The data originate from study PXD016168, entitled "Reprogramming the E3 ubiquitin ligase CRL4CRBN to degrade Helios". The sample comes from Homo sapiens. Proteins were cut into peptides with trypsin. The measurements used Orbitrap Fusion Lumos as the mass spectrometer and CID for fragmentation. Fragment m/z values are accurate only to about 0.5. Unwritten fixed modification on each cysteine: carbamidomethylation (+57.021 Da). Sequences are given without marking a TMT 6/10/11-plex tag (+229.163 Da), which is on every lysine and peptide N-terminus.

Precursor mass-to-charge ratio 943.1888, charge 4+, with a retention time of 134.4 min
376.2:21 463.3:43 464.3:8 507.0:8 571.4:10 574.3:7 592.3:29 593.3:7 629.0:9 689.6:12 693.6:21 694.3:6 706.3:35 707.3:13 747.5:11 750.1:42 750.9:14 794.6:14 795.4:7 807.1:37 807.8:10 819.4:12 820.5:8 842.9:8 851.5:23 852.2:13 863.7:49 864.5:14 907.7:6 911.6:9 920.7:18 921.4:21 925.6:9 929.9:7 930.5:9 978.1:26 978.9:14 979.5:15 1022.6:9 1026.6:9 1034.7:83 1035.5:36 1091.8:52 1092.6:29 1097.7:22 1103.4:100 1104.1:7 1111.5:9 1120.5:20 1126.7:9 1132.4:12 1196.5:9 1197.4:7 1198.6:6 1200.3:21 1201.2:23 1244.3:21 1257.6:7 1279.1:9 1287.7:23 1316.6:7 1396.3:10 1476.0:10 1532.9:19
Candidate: EFHAGQIEDELNLNDIN[+0.9840]GCSSGCCLNESK - toss-up, 55%; alternatively EFHAGQIEDELN[+0.9840]LNDINGCSSGCCLNESK - long shot, 15%; alternatively EFHAGQIEDELNLN[+0.9840]DINGCSSGCCLNESK - long shot, 15%; alternatively EFHAGQIEDELNLNDINGCSSGCCLNESK at M+1 - long shot, 10%
Fragment assignments (best match): 376.2 is y1, 463.3 is y2, 464.3 is y2+i, 507.0 is b7^2, 571.4 is b8^2, 574.3 is y3-H2O, 592.3 is y3, 593.3 is y3+i, 629.0 is b9^2, 693.6 is b10^2, 706.3 is y4, 707.3 is y4+i, 750.1 is b11^2, 807.1 is b12^2, 819.4 is y5, 863.7 is b13^2, 911.6 is b14-H2O^2, 920.7 is b14^2, 978.1 is b15^2, 979.5 is y6, 1034.7 is b16^2, 1091.8 is b17^2, 1111.5 is b18-H2O^2, 1120.5 is b18^2, 1196.5 is y8, 1197.4 is y8+i, 1244.3 is b20^2, 1257.6 is y20^2, 1287.7 is b21^2, 1316.6 is b22^2, 1396.3 is b23^2, 1476.0 is b24^2, 1532.9 is b25^2